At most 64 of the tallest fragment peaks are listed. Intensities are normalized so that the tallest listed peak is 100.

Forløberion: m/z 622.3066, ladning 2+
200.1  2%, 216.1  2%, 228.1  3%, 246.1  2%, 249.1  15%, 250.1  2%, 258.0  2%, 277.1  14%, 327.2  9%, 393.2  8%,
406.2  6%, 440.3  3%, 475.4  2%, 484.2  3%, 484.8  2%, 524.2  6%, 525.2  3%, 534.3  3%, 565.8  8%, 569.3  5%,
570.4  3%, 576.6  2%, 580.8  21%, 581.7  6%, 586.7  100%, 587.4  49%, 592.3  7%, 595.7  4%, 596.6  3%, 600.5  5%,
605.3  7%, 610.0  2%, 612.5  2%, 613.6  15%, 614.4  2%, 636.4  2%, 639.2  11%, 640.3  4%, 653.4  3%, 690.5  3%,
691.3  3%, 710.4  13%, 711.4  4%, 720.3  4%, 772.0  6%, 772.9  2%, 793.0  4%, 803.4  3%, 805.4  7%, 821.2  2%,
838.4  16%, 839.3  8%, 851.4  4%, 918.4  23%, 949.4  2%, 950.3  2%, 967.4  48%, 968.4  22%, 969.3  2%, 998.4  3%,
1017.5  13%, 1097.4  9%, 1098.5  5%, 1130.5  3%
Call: LYEQADMFVK [confident, 99%]
Mods: none
Molecular formula: C57H86N12O17S
Theoretical neutral mass: 1242.5955 Da
Matched intensity: 45%
Backbone bonds with an ion: 9 of 9
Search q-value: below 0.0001
Source protein: Protein translocase subunit SecA (secA, A0ABT5UN56)
Observed mass: 1242.599 Da
Order taken from the database: none
Annotated peaks: y8 = 967.4, y8 M+1 = 968.4, y7 = 838.4, a2 = 249.1, parent-H2O²⁺ = 613.6, b2 = 277.1, y6 = 710.4, y5 = 639.2, b9 = 1097.4, y9²⁺ = 565.8, y7 M+1 = 839.3, y3 = 393.2, b5 = 605.3, b3 = 406.2, y4 = 524.2, b9 M+1 = 1098.5, b7 = 851.4, y5 M+1 = 640.3, b6 = 720.3, y6 M+1 = 711.4, b8 = 998.4, b4 = 534.3, y2-H2O = 228.1, y8²⁺ = 484.2, y9 = 1130.5, y7-NH3 = 821.2, y8-H2O = 949.4, y2 = 246.1

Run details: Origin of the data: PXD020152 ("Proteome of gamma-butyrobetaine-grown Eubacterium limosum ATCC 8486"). The sample comes from Eubacterium limosum. Recorded for this sample: strain: ATCC 8486; genome: CP019962.1; material: cells; treatment: gamma-butyrobetaine as growth substrate; dose: 50 mM; medium: defined anaerobic low salt medium. Digestion was done with trypsin. The instrument in this experiment was Orbitrap Fusion. Fragment m/z values are accurate only to about 0.5.